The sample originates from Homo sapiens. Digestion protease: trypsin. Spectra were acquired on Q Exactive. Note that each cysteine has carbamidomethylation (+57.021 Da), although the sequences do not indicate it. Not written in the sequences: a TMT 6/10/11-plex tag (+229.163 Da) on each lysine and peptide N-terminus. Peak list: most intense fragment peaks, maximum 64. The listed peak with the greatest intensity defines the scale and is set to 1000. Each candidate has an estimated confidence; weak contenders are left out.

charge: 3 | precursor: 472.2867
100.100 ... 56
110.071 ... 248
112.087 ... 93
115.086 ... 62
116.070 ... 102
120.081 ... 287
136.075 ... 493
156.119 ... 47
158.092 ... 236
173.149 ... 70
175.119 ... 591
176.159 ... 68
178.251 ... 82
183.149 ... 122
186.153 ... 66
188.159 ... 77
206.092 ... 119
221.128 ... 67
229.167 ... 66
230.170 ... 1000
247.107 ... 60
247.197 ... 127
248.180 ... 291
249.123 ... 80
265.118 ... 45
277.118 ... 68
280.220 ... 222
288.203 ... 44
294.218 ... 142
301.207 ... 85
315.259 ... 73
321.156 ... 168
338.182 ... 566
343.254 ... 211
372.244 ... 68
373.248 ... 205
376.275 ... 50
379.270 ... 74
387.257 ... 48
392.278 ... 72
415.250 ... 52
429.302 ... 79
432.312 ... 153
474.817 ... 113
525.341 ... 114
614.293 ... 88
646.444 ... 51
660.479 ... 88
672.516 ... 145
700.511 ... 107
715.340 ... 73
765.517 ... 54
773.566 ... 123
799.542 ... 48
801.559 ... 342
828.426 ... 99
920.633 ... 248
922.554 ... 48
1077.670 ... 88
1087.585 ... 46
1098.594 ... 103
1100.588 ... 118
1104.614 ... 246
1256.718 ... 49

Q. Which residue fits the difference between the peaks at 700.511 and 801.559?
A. The separation is 101.048, consistent with threonine (T) at residue mass 101.048.

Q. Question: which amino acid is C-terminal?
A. Arginine, i.e. R.

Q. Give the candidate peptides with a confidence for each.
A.
  KLTFEYR	high, 99%

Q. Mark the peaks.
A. y1+ at 175.119 | y2+ at 338.182 | y4+ at 614.293 | y5+ at 715.340 | y6+ at 828.426 | b1++ at 294.218 | b2+ at 700.511 | b3+ at 801.559 | b4++ at 474.817 | b5+ at 1077.670 | y1-NH3+ at 158.092 | y2-NH3+ at 321.156 | b3-H2O++ at 392.278 | a2+ at 672.516 | a3+ at 773.566 | internal TF-CO at 221.128 | internal TF at 249.123 | internal FE at 277.118 | Imm-R-NH3 at 112.087 | Imm-F at 120.081 | Imm-Y at 136.075 | cleaved tag at 230.170

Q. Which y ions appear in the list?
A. y1, y2, y4, y5 and y6.